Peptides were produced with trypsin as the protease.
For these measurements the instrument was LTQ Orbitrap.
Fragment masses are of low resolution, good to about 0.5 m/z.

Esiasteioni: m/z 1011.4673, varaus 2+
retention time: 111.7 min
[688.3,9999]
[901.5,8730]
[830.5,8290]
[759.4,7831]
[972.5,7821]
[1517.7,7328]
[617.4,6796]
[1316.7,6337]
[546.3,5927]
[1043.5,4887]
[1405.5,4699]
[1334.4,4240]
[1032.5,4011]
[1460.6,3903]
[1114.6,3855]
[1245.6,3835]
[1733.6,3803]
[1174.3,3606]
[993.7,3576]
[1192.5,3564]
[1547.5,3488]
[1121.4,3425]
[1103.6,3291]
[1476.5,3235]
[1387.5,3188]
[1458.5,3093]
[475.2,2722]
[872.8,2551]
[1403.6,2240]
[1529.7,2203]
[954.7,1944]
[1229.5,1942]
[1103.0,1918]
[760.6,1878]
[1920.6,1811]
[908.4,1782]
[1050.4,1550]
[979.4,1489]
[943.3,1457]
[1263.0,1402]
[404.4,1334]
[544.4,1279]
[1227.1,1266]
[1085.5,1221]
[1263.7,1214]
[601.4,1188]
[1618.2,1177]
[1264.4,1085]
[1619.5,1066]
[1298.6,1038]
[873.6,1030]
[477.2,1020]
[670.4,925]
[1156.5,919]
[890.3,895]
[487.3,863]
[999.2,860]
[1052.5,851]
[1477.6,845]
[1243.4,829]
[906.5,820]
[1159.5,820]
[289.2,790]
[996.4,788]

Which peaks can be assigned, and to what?
y3 = 289.2; y4 = 404.4; y5 = 475.2; a6 = 477.2; b6-H2O = 487.3; y6 = 546.3; y7 = 617.4; y8-H2O = 670.4; y8 = 688.3; y9 = 759.4; y9 13C = 760.6; y10 = 830.5; y21++ = 872.8; y11 = 901.5; y22++ = 954.7; b13 = 1121.4; b14 = 1192.5; y15-H2O = 1229.5; b15-H2O = 1245.6; b15 = 1263.7; b16 = 1334.4; b17 = 1405.5; b18-H2O = 1458.5; y17 = 1460.6; b18 = 1476.5; b18 13C = 1477.6; y18 = 1517.7; b19-H2O = 1529.7; b19 = 1547.5; b21 = 1733.6

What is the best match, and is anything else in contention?
1. GGYGGLGRGGDSSAAAAAAADGGR - very strong, 98%

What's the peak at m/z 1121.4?
m/z 1121.4 is assigned as b13, that is, the first 13 residues (GGYGGLGRGGDSS), charge 1+.

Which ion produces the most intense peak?
At m/z 688.3: y8, corresponding to the last 8 residues (AAAADGGR), charge 1+.

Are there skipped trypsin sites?
The missed-cleavage count is 1, with no cut after R8.